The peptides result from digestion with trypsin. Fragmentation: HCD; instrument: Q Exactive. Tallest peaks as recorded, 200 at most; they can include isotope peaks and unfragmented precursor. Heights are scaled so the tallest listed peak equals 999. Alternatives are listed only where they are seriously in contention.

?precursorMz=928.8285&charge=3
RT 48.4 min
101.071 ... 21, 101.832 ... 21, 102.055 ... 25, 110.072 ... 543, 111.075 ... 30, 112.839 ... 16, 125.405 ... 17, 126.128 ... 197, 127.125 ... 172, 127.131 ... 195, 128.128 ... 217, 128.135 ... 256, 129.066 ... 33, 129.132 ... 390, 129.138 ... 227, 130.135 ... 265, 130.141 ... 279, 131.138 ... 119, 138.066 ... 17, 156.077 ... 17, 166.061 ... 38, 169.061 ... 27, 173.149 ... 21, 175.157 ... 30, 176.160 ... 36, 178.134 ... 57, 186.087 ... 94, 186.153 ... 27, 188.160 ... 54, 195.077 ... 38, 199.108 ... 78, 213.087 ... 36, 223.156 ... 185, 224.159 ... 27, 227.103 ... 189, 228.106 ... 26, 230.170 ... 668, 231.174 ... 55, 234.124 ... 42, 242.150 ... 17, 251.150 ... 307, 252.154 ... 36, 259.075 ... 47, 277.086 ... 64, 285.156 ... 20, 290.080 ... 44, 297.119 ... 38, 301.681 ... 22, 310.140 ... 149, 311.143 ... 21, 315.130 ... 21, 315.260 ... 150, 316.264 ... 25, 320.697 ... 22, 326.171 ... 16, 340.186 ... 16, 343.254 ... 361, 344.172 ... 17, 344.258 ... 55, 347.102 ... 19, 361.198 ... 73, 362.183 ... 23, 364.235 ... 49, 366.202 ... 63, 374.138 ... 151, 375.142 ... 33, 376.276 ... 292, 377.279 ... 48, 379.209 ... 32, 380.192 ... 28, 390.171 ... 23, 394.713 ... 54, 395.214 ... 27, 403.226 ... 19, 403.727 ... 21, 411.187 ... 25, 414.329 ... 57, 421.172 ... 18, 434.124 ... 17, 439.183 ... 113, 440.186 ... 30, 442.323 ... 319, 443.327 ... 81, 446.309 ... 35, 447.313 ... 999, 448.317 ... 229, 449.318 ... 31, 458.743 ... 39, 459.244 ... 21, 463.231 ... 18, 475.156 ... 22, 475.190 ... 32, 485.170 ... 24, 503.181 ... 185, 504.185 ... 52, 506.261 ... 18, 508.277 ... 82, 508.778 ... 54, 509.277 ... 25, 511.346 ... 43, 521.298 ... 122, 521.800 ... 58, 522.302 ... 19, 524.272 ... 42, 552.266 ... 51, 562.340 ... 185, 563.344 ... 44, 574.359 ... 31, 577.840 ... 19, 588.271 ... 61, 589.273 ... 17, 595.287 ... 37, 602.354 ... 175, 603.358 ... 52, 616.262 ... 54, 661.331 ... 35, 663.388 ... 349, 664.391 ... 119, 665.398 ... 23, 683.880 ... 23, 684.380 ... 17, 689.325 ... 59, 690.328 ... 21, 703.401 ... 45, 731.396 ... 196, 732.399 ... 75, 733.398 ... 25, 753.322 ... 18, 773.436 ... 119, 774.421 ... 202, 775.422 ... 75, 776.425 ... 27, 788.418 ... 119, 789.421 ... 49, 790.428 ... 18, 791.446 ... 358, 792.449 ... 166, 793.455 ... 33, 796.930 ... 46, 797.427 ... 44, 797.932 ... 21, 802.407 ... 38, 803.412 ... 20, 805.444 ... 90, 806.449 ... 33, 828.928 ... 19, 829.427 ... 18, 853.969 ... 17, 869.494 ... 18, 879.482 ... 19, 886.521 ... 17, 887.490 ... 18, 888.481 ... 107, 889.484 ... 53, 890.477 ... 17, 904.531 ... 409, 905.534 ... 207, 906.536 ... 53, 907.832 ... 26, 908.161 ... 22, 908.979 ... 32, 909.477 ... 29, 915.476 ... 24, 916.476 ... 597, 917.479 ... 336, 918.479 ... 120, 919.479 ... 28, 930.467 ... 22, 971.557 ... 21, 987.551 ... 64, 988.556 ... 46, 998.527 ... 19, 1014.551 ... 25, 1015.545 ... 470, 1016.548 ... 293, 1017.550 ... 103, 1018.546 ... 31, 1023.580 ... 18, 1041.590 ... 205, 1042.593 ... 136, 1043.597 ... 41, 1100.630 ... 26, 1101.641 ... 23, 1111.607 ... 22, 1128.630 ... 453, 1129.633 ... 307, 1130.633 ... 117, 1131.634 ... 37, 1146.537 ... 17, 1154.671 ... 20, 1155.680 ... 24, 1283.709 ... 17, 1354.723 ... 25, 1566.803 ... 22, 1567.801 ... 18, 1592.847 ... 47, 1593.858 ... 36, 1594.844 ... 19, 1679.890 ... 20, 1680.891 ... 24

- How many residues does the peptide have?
  20 residues long.

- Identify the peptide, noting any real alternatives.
  [TMT6plex]-LVC[Carbamidomethyl]EGQVLPEM[Oxidation]EIHLQTDAK[TMT6plex] (confidence 99%)

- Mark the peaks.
  101.071 Q immonium
102.055 E immonium
110.072 H immonium
111.075 H immonium M+1
126.128 reporter ion
127.125 reporter ion
127.131 reporter ion
128.128 reporter ion
128.135 reporter ion
129.132 reporter ion
129.138 reporter ion
130.135 reporter ion
130.141 reporter ion
131.138 reporter ion
186.087 int(GQ)
199.108 int(PE-CO)
223.156 int(IH-CO)
224.159 int(IH-CO) M+1
227.103 int(PE)
228.106 int(PE) M+1
230.170 tag ion
231.174 tag ion M+1
242.150 int(LQ)
251.150 int(IH)
252.154 int(IH) M+1
259.075 int(EM[Oxidation]-H2O)
277.086 int(EM[Oxidation])
285.156 int(GQV)
290.080 int(C[Carbamidomethyl]E)
297.119 int(EGQ-H2O)
315.130 int(EGQ)
315.260 a1
316.264 a1 M+1
340.186 int(LPE)
343.254 b1
344.258 b1 M+1
347.102 int(C[Carbamidomethyl]EG)
362.183 int(EIH-H2O)
364.235 int(IHL)
374.138 int(PEM[Oxidation])
375.142 int(PEM[Oxidation]) M+1
376.276 y1
377.279 y1 M+1
379.209 int(HLQ)
380.192 int(EIH)
390.171 int(M[Oxidation]EI)
414.329 a2
442.323 b2
443.327 b2 M+1
447.313 y2
448.317 y2 M+1
449.318 y2 M+2
503.181 int(PEM[Oxidation]E)
504.185 int(PEM[Oxidation]E) M+1
521.298 y7 2+
521.800 y7 2+ M+1
522.302 y7 2+ M+2
562.340 y3
563.344 y3 M+1
574.359 a3
577.840 y8 2+
602.354 b3
603.358 b3 M+1
616.262 int(PEM[Oxidation]EI)
663.388 y4
664.391 y4 M+1
665.398 y4 M+2
703.401 a4
731.396 b4
732.399 b4 M+1
733.398 b4 M+2
753.322 int(PEM[Oxidation]EIH)
773.436 y5-H2O
774.421 y5-NH3
775.422 y5-NH3 M+1
776.425 y5-NH3 M+2
788.418 b5
789.421 b5 M+1
790.428 b5 M+2
791.446 y5
792.449 y5 M+1
793.455 y5 M+2
796.930 y12-CH4SO 2+
797.427 y12-CH4SO 2+ M+1
797.932 y12-CH4SO 2+ M+2
828.928 y12 2+
829.427 y12 2+ M+1
886.521 y6-H2O
888.481 a6
889.484 a6 M+1
904.531 y6
905.534 y6 M+1
906.536 y6 M+2
916.476 b6
917.479 b6 M+1
918.479 b6 M+2
919.479 b6 M+3
987.551 a7
988.556 a7 M+1
998.527 b7-NH3
1015.545 b7
1016.548 b7 M+1
1017.550 b7 M+2
1018.546 b7 M+3
1023.580 y7-H2O
1041.590 y7
1042.593 y7 M+1
1043.597 y7 M+2
1100.630 a8
1101.641 a8 M+1
1111.607 b8-NH3
1128.630 b8
1129.633 b8 M+1
1130.633 b8 M+2
1131.634 b8 M+3
1154.671 y8
1155.680 y8 M+1
1283.709 y9
1354.723 b10
1566.803 b12-CH4SO
1567.801 b12-CH4SO M+1
1592.847 y12-CH4SO
1593.858 y12-CH4SO M+1
1679.890 b13-CH4SO
1680.891 b13-CH4SO M+1

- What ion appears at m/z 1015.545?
  m/z 1015.545 = b7; the first 7 residues (LVCEGQV), charge 1+.

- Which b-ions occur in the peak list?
  b1, b2, b3, b4, b5, b6, b7, b8 and b10.

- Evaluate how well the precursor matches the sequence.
  The error is +1.2 ppm relative to the theoretical m/z of 928.8274.

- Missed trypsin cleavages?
  No missed sites.